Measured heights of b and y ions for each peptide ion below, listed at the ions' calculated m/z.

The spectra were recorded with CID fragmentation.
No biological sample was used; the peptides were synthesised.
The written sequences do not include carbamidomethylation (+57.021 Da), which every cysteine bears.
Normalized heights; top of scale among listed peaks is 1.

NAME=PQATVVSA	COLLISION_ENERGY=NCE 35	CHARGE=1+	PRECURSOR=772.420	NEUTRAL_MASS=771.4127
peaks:
226.119 <0.05> "b2",
297.156 <0.23> "b3",
398.203 <0.12> "b4",
476.271 <0.02> "y5",
497.272 <0.40> "b5",
547.309 <0.02> "y6",
596.340 <1.00> "b6",
675.367 <0.01> "y7",
683.372 <0.28> "b7"

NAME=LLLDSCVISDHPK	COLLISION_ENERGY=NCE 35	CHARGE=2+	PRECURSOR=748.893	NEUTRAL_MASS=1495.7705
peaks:
227.175 <0.07> "b2",
244.166 <0.11> "y2",
340.259 <0.06> "b3",
381.224 <0.12> "y3",
455.286 <0.09> "b4",
478.237 <0.04> "y8++",
496.251 <0.09> "y4",
521.753 <0.10> "y9++",
542.318 <0.04> "b5",
579.266 <0.15> "y10++",
583.283 <0.64> "y5",
627.313 <0.22> "b11++",
635.808 <1.00> "y11++",
692.350 <0.21> "y12++",
696.367 <0.47> "y6",
702.349 <0.06> "b6",
795.436 <0.22> "y7",
801.417 <0.17> "b7",
914.502 <0.14> "b8",
955.467 <0.28> "y8",
1001.534 <0.04> "b9",
1042.499 <0.47> "y9",
1116.561 <0.09> "b10",
1157.526 <0.47> "y10",
1253.620 <0.35> "b11",
1270.610 <0.38> "y11",
1350.672 <0.02> "b12"

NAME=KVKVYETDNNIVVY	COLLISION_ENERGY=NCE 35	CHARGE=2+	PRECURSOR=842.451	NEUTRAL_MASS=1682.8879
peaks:
281.150 <0.01> "y2",
356.266 <0.01> "b3",
455.334 <0.04> "b4",
596.304 <0.02> "b10++",
618.397 <0.03> "b5",
652.846 <0.13> "b11++",
702.380 <0.57> "b12++",
721.388 <0.02> "y6",
747.440 <0.05> "b6",
751.914 <1.00> "b13++",
778.404 <0.02> "y13++",
848.488 <0.02> "b7",
963.515 <0.06> "b8",
1077.557 <0.02> "b9",
1191.600 <0.02> "b10",
1229.568 <0.01> "y10",
1304.684 <0.08> "b11",
1403.753 <0.04> "b12"

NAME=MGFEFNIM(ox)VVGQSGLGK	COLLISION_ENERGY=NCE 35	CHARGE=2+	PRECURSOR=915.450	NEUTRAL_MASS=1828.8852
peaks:
317.218 <0.04> "y3",
336.138 <0.04> "b3",
373.214 <0.04> "y8++",
374.240 <0.10> "y4",
461.272 <0.21> "y5",
465.180 <0.10> "b4",
496.266 <0.04> "y10++",
589.330 <0.10> "y6",
609.829 <0.06> "y12++",
612.249 <0.06> "b5",
646.352 <1.00> "y7",
683.363 <0.06> "y13++",
726.292 <0.10> "b6",
745.420 <0.50> "y8",
747.885 <0.08> "y14++",
821.419 <0.13> "y15++",
839.376 <0.15> "b7",
844.489 <0.38> "y9",
849.930 <0.10> "y16++",
986.411 <0.13> "b8",
991.524 <0.75> "y10",
1085.479 <0.21> "b9",
1104.608 <0.21> "y11",
1184.548 <0.54> "b10",
1218.651 <0.38> "y12",
1241.569 <0.12> "b11",
1365.719 <0.37> "y13",
1369.628 <0.15> "b12",
1456.660 <0.08> "b13",
1494.762 <0.04> "y14",
1513.681 <0.04> "b14",
1626.766 <0.13> "b15",
1683.787 <0.06> "b16"

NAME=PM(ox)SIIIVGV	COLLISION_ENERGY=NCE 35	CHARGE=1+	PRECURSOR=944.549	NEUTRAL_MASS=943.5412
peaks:
387.260 <0.02> "y4",
445.212 <0.03> "b4",
500.344 <0.01> "y5",
558.296 <0.11> "b5",
671.380 <0.51> "b6",
770.448 <1.00> "b7",
827.470 <0.62> "b8"

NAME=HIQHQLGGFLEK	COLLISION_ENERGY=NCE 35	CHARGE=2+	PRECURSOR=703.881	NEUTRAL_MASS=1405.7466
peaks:
251.150 <0.28> "b2",
276.155 <0.06> "y2",
379.209 <0.10> "b3",
389.239 <0.13> "y3",
436.230 <0.08> "b8++",
509.764 <0.41> "b9++",
514.780 <0.15> "y9++",
516.268 <0.16> "b4",
536.308 <0.05> "y4",
566.307 <0.34> "b10++",
578.809 <0.02> "y10++",
593.329 <0.12> "y5",
630.828 <0.83> "b11++",
635.351 <0.42> "y11++",
644.326 <0.24> "b5",
650.351 <0.43> "y6",
757.410 <0.37> "b6",
763.435 <0.29> "y7",
814.432 <0.10> "b7",
871.453 <0.11> "b8",
891.493 <0.22> "y8",
1018.522 <0.29> "b9",
1028.552 <0.73> "y9",
1131.606 <0.32> "b10",
1156.611 <1.00> "y10",
1260.648 <0.21> "b11",
1269.695 <0.10> "y11"

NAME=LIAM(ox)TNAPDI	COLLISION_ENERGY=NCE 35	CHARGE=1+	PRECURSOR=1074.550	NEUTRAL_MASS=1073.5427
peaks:
344.182 <0.02> "y3",
415.219 <0.03> "y4",
529.262 <0.03> "y5",
546.296 <0.03> "b5",
630.309 <0.05> "y6",
660.339 <0.10> "b6",
731.376 <1.00> "b7",
777.345 <0.05> "y7",
828.428 <0.07> "b8",
848.382 <0.13> "y8",
943.455 <0.29> "b9",
961.466 <0.07> "y9"

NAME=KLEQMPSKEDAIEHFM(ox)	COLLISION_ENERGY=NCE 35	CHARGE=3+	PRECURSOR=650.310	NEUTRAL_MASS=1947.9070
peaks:
225.594 <0.02> "y3++",
242.186 <0.03> "b2",
313.122 <0.21> "y2",
346.657 <0.01> "y5++",
371.229 <0.08> "b3",
450.181 <0.11> "y3",
471.758 <0.02> "b8++",
499.287 <0.04> "b4",
504.211 <0.03> "y8++",
536.279 <0.16> "b9++",
568.258 <0.08> "y9++",
579.223 <0.18> "y4",
593.792 <0.31> "b10++",
611.774 <0.03> "y10++",
629.311 <0.69> "b11++",
630.328 <0.23> "b5",
660.300 <0.08> "y11++",
685.853 <0.08> "b12++",
692.307 <0.17> "y5",
725.821 <0.14> "y12++",
727.381 <0.10> "b6",
750.374 <0.09> "b13++",
763.344 <0.27> "y6",
789.850 <0.12> "y13++",
814.413 <0.16> "b7",
818.904 <0.56> "b14++",
854.371 <0.54> "y14++",
878.371 <0.36> "y7",
892.438 <0.38> "b15++",
910.913 <1.00> "y15++",
942.508 <0.09> "b8",
1007.414 <0.25> "y8",
1135.509 <0.02> "y9",
1186.577 <0.01> "b10",
1319.594 <0.04> "y11"

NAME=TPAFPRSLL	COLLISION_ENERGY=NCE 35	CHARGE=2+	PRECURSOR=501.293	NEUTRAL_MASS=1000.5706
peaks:
199.108 <0.12> "b2",
245.186 <0.02> "y2",
270.145 <0.16> "b3",
293.190 <0.05> "y5++",
366.724 <0.01> "y6++",
379.203 <0.01> "b7++",
402.242 <0.04> "y7++",
417.213 <0.32> "b4",
435.745 <0.23> "b8++",
450.769 <0.71> "y8++",
488.319 <0.09> "y4",
514.266 <0.04> "b5",
585.372 <1.00> "y5",
732.440 <0.31> "y6",
757.399 <0.02> "b7",
803.477 <0.38> "y7",
870.483 <0.06> "b8",
900.530 <0.01> "y8"

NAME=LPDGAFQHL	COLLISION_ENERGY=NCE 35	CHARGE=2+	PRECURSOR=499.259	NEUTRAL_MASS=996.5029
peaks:
211.144 <0.03> "b2",
269.161 <0.04> "y2",
326.171 <0.02> "b3",
383.193 <0.03> "b4",
394.190 <0.01> "y7++",
397.219 <0.02> "y3",
433.711 <0.30> "b8++",
442.717 <1.00> "y8++",
454.230 <0.08> "b5",
544.288 <0.05> "y4",
601.298 <0.01> "b6",
615.325 <0.02> "y5",
672.346 <0.06> "y6",
729.357 <0.05> "b7",
787.373 <0.16> "y7",
866.416 <0.04> "b8",
884.426 <0.06> "y8"

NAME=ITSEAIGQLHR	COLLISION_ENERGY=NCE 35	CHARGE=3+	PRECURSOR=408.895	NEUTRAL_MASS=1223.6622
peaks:
215.139 <0.10> "b2",
305.675 <0.02> "y5++",
312.178 <0.01> "y2",
362.217 <0.01> "y6++",
397.735 <0.45> "y7++",
462.257 <0.02> "y8++",
505.773 <1.00> "y9++",
556.296 <0.26> "y10++",
610.342 <0.02> "y5"

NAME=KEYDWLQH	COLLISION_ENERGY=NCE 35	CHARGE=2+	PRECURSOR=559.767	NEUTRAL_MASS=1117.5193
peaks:
258.145 <0.09> "b2",
284.135 <0.12> "y2",
361.661 <0.01> "b5++",
397.219 <0.20> "y3",
421.208 <0.11> "b3",
431.198 <0.04> "y6++",
482.232 <0.05> "b7++",
495.719 <0.05> "y7++",
536.235 <0.87> "b4",
583.299 <0.78> "y4",
698.326 <0.25> "y5",
722.314 <0.14> "b5",
835.398 <0.35> "b6",
861.389 <0.68> "y6",
963.457 <1.00> "b7",
990.432 <0.72> "y7"